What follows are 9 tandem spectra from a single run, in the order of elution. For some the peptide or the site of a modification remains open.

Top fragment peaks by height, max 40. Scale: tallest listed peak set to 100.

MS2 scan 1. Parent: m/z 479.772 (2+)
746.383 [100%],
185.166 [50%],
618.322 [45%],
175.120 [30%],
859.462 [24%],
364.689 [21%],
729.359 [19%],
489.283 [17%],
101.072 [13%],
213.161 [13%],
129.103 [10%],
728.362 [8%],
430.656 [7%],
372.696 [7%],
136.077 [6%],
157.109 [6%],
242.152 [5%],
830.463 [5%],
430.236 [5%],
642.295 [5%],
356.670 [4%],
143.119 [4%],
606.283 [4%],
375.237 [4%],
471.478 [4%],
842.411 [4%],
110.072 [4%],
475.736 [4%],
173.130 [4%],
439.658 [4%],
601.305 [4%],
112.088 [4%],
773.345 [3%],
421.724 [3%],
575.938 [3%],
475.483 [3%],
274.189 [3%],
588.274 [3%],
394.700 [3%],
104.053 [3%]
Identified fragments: {"immonium Q": 101.072, "immonium R-NH3": 112.088, "y1-H2O": 157.109, "y1": 175.120, "a2": 185.166, "b2": 213.161, "internal LQ": 242.152, "y2": 274.189, "y6-H2O++": 364.689, "y3": 375.237, "y7-NH3++": 421.724, "y7++": 430.236, "y4": 489.283, "y5-NH3": 601.305, "y5": 618.322, "y6-NH3": 729.359, "y6": 746.383, "y7": 859.462}
Putative IDs:
#1 VLQENTVR	confident, 99%
PTMs: none | Calculated mass: 957.5243 Da | Share of listed intensity explained: 78% | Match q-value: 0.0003 | Protein match: HTH-type transcriptional regulatory protein TyrR (DEACI_0614, A0A8S0W1V2) | Taxon: Acididesulfobacillus acetoxydans | Residues the ladder does not order: none

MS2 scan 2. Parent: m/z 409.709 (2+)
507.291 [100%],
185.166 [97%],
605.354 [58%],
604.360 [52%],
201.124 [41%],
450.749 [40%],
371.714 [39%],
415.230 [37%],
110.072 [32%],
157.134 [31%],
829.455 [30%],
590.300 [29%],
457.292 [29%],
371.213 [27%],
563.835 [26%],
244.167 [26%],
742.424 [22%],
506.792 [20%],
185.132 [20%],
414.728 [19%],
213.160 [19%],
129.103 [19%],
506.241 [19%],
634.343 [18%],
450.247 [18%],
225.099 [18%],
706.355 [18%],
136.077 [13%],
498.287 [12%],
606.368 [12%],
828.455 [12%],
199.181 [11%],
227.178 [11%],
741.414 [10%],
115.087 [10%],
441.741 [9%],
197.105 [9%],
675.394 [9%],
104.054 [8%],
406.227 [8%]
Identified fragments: {"immonium M": 104.054, "y1-H2O": 129.103, "a2": 201.124, "y2": 244.167, "y5": 590.300}
Putative IDs:
#1 DLSQMPK	fairly confident, 90%
PTMs: none | Calculated mass: 817.4004 Da | Share of listed intensity explained: 12% | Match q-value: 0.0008 | Protein match: UPF0182 protein DEACI_2539 (DEACI_2539, A0A8S0W8K1) | Taxon: Acididesulfobacillus acetoxydans | Residues the ladder does not order: D1-L2, S3-M5, P6-K7

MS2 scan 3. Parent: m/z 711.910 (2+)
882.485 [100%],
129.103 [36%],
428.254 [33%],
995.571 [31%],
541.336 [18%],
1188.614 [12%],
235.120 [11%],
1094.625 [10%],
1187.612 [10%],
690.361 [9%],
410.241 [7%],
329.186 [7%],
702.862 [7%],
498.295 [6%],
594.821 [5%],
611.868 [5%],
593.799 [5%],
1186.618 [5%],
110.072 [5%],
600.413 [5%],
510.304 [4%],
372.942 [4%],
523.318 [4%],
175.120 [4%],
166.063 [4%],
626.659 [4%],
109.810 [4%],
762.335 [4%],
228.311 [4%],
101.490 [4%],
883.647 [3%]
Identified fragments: {"y1": 175.120, "b3": 329.186, "b4-H2O": 410.241, "b4": 428.254, "y10++": 498.295, "b5-H2O": 523.318, "b5": 541.336, "y12++": 611.868, "y9": 882.485, "y10": 995.571, "y11": 1094.625}
Putative IDs:
#1 AEKVIPGGVNSPVR	fairly confident, 90%
PTMs: none | Calculated mass: 1421.7991 Da | Share of listed intensity explained: 61% | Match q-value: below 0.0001 | Protein match: Glutamate-1-semialdehyde 2,1-aminomutase (hemL, A0A8S0Y379) | Taxon: Acididesulfobacillus acetoxydans | Residues the ladder does not order: A1-E2, P6-V13

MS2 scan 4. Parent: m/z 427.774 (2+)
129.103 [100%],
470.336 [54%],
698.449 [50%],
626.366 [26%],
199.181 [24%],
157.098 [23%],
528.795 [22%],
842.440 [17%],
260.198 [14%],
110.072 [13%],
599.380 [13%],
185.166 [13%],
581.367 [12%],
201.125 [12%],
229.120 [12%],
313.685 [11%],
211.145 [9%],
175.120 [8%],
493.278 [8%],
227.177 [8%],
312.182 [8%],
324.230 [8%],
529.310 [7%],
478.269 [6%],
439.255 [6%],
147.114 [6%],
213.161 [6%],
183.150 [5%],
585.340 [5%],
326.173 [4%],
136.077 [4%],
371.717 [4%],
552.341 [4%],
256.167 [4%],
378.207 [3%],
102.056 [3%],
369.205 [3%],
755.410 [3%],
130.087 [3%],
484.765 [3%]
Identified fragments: {"immonium E": 102.056, "a2": 129.103, "y1-NH3": 130.087, "y1": 147.114, "b2": 157.098, "internal PI-CO": 183.150, "internal VE-CO": 201.125, "internal PI": 211.145, "internal VE": 229.120, "b3": 256.167, "y2": 260.198, "internal PIL": 324.230, "internal VEP": 326.173, "internal VEPI": 439.255, "y4": 470.336, "y5-H2O": 581.367, "y5": 599.380, "y6": 698.449}
Putative IDs:
#1 GVVEPILK	confident, 99%
PTMs: none | Calculated mass: 853.5273 Da | Share of listed intensity explained: 62% | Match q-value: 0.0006 | Protein match: UDP-N-acetylmuramoylalanine--D-glutamate ligase (murD, A0A8S0X6Y9) | Taxon: Acididesulfobacillus acetoxydans | Residues the ladder does not order: G1-V2, P5-I6
Probably co-isolated: LLVLSEPPKER (3+), giving y1 175.120, b2 227.177, y4 529.310, y5 626.366, y6 755.410, y7 842.440

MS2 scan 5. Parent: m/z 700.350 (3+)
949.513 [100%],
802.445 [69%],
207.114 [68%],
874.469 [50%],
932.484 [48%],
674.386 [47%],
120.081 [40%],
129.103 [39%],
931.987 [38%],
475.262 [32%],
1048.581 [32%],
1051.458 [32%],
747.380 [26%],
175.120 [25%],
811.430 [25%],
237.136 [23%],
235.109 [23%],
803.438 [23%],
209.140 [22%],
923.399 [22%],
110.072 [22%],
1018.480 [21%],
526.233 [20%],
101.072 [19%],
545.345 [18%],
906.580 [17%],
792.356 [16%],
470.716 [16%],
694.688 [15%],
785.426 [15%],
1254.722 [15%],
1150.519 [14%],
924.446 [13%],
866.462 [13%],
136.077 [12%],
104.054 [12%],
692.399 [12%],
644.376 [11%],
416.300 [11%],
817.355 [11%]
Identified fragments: {"immonium Q": 101.072, "immonium M": 104.054, "immonium F": 120.081, "y1": 175.120, "a2": 207.114, "b2": 235.109, "y3": 416.300, "y7++": 475.262, "b9++": 526.233, "y4": 545.345, "y5": 674.386, "y12++": 747.380, "y6-NH3": 785.426, "b7": 792.356, "y6": 802.445, "y13++": 811.430, "b8": 923.399, "y7-NH3": 932.484, "y7": 949.513, "y8": 1048.581, "b9": 1051.458, "b10": 1150.519}
Putative IDs:
#1 SFDQKGEMQVFQEELKR	confident, 99%
PTMs: none | Calculated mass: 2098.0153 Da | Share of listed intensity explained: 66% | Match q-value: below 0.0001 | Protein match: Regulator of K+ conductance, C-terminal (DEACI_1335, A0A8S0WF54) | Taxon: Acididesulfobacillus acetoxydans | Residues the ladder does not order: S1-F2, D3-Q4, G6-E7, L15-K16

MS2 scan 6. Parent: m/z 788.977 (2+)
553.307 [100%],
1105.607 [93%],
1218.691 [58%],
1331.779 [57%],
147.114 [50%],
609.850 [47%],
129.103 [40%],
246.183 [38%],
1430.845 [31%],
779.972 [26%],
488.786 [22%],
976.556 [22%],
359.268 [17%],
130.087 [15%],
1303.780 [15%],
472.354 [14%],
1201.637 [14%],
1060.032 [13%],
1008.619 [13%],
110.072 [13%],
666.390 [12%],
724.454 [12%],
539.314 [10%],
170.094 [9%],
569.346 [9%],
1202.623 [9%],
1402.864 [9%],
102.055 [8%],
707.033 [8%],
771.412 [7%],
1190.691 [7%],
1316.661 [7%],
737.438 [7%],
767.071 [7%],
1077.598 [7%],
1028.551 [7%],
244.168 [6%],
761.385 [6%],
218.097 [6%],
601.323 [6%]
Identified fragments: {"a1": 102.055, "y1-H2O": 129.103, "y1-NH3": 130.087, "y1": 147.114, "y2": 246.183, "y3": 359.268, "y4": 472.354, "b10++": 488.786, "b11++": 553.307, "b5": 569.346, "b12++": 609.850, "y14++": 724.454, "b7": 737.438, "prec-H2O++": 779.972, "b10": 976.556, "y10": 1008.619, "b11": 1105.607, "a12": 1190.691, "b12": 1218.691, "a13": 1303.780, "b13": 1331.779, "b14": 1430.845}
Putative IDs:
#1 ELGLRPAPAAELLVK	confident, 99%
PTMs: none | Calculated mass: 1575.9348 Da | Share of listed intensity explained: 82% | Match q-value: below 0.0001 | Protein match: Formylmethanofuran dehydrogenase subunit E (DEACI_1919, A0A8S0Y2V8) | Taxon: Acididesulfobacillus acetoxydans | Residues the ladder does not order: L2-R5, P6-A7, P8-A10

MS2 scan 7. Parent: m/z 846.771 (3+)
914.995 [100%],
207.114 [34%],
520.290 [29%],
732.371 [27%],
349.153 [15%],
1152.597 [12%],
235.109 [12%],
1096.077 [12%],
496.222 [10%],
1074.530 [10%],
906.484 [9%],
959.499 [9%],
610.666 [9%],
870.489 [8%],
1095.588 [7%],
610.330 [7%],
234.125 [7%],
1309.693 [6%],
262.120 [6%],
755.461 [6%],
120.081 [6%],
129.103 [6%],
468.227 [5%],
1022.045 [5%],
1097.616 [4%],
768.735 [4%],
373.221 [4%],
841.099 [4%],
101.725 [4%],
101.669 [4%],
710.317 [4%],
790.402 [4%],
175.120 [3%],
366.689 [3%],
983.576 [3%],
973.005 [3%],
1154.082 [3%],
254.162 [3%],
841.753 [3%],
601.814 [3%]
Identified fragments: {"immonium F": 120.081, "y1": 175.120, "a2": 207.114, "internal FN-CO": 234.125, "b2": 235.109, "internal PR": 254.162, "internal FN": 262.120, "b3": 349.153, "y6++": 366.689, "y3": 373.221, "a4": 468.227, "b4": 496.222, "y4": 520.290, "y10++": 601.814, "b6": 710.317, "y6": 732.371, "internal PRPYIK": 755.461, "y19+++": 768.735, "b13++": 790.402, "prec-NH3+++": 841.099, "y15-NH3++": 906.484, "y15++": 914.995, "y8": 959.499, "y17++": 1022.045, "y9": 1074.530, "y19++": 1152.597}
Putative IDs:
#1 SFNFVDPRPYIKDINPDFPTR	confident, 99%
PTMs: none | Calculated mass: 2537.2703 Da | Share of listed intensity explained: 81% | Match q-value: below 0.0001 | Protein match: Hdr-like menaquinol oxidoreductase iron-sulfur subunit 1 (DEACI_0675, A0A8S0XAK9) | Taxon: Acididesulfobacillus acetoxydans | Residues the ladder does not order: S1-F2, V5-D6, P7-I11, I14-N15, P16-D17, P19-T20

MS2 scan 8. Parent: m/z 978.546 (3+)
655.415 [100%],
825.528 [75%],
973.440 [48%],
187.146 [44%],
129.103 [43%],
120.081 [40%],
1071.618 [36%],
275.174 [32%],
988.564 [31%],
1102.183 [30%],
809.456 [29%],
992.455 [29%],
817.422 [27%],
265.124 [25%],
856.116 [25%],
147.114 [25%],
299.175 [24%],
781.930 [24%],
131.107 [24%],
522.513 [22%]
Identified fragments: {"y1-H2O": 129.103, "y1": 147.114, "y3": 275.174, "b4": 299.175, "y7": 655.415, "b17++": 781.930, "b18++": 817.422, "y9": 825.528, "y10": 988.564}
Putative IDs:
#1 AGAVVVEEGGLTSHAAIAALQYGIPAIVGAK	tentative, 60%
#2 none of these	tentative, 40%

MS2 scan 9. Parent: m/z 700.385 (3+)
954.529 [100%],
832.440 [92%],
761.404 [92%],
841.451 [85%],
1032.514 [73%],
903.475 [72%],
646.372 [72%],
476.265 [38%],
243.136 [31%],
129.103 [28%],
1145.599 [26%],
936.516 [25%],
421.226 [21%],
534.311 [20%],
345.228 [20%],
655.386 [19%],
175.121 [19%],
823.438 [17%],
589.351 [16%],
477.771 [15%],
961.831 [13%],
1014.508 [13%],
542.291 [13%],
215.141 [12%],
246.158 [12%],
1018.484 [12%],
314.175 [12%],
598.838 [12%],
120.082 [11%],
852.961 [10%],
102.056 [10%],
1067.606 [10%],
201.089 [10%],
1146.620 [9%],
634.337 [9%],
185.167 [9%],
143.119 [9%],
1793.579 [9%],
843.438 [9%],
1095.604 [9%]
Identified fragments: {"a1": 102.056, "y1": 175.121, "internal EA": 201.089, "internal LE-CO": 215.141, "internal LE": 243.136, "y2": 246.158, "internal LEA": 314.175, "y3": 345.228, "b8++": 421.226, "y4": 476.265, "b9++": 477.771, "b10++": 534.311, "b5": 542.291, "y5": 589.351, "b11++": 598.838, "b12++": 634.337, "y6": 646.372, "b6": 655.386, "y7": 761.404, "b8-H2O": 823.438, "y8": 832.440, "b8": 841.451, "y9": 903.475, "b9-H2O": 936.516, "b9": 954.529, "y10-H2O": 1014.508, "y10": 1032.514, "b10": 1067.606, "y11": 1145.599}
Putative IDs:
#1 EGIKNLDAILEAADGLMVAR	confident, 99%
PTMs: none | Calculated mass: 2098.1092 Da | Share of listed intensity explained: 88% | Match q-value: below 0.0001 | Protein match: Pyruvate kinase (DEACI_2592, A0A8S0WZE6) | Taxon: Acididesulfobacillus acetoxydans | Residues the ladder does not order: E1-N5, D7-A8

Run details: The sample derives from Acididesulfobacillus acetoxydans. Enzyme: trypsin. Note that the data were acquired on Orbitrap Exploris 480 with HCD fragmentation.